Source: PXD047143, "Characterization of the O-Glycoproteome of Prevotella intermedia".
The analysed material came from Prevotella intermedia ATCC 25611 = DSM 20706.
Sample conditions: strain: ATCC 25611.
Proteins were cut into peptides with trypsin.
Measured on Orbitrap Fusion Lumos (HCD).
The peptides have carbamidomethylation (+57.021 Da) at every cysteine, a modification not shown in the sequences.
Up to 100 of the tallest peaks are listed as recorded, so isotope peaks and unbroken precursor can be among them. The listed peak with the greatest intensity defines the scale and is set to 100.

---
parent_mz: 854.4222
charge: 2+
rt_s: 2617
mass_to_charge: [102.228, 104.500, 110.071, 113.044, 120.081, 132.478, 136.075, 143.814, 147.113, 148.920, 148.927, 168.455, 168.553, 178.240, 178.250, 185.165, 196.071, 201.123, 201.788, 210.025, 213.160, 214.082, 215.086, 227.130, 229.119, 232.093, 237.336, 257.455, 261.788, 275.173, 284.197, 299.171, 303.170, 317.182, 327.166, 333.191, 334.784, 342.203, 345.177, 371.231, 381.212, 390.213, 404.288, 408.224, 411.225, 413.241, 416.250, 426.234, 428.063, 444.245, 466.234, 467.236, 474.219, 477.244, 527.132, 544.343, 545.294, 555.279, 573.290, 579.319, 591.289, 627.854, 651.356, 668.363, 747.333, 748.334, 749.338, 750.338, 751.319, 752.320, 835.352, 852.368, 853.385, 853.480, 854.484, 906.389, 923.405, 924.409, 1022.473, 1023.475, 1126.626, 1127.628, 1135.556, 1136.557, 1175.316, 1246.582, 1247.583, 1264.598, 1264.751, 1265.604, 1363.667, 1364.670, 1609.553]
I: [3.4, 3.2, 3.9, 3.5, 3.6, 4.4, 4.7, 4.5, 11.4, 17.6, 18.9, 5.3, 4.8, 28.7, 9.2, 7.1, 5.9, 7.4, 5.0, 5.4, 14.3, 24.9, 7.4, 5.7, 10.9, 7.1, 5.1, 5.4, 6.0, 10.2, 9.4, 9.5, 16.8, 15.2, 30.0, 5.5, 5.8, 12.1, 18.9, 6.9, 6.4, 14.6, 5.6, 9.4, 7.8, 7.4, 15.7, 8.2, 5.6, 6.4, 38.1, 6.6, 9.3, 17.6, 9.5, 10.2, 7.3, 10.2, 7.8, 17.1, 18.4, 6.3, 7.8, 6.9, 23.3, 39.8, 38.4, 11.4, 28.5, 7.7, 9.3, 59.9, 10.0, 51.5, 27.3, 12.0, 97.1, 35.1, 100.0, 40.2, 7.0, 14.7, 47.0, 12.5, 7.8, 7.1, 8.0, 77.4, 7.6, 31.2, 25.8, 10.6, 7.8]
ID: GSSLVEIVATCNSGWK (0.99)
PTMs: only the fixed ones | Chemical formula: C73H118N20O25S | Precursor error: +0.0 ppm | Explained intensity: 59% | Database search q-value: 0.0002 | Observed mass: 1706.830 Da
Peak assignments:
y1	147.113
y2	333.191
y3	390.213
y4	477.244
y5	591.289
y6	751.319
y7	852.368
y8	923.405
y9	1022.473
y10	1135.556
y11	1264.598
y12	1363.667
b3	232.093
b4	345.177
b5	444.245
b6	573.290
y11-H2O	1246.582
y11-NH3	1247.583
b3-H2O	214.082
b4-H2O	327.166
b5-H2O	426.234
b6-H2O	555.279
b7-H2O	668.363
a4	317.182
a5	416.250
a6	545.294
LV-CO internal	185.165
SL internal	201.123
LV internal	213.160
VE internal	229.119
IVA internal	284.197
LVE internal	342.203
EIVA internal	413.241
b3-H2O iso1	215.086
y6 iso1	752.320
y8 iso1	924.409
y9 iso1	1023.475
y10 iso1	1136.557
y11 iso1	1265.604
y12 iso1	1364.670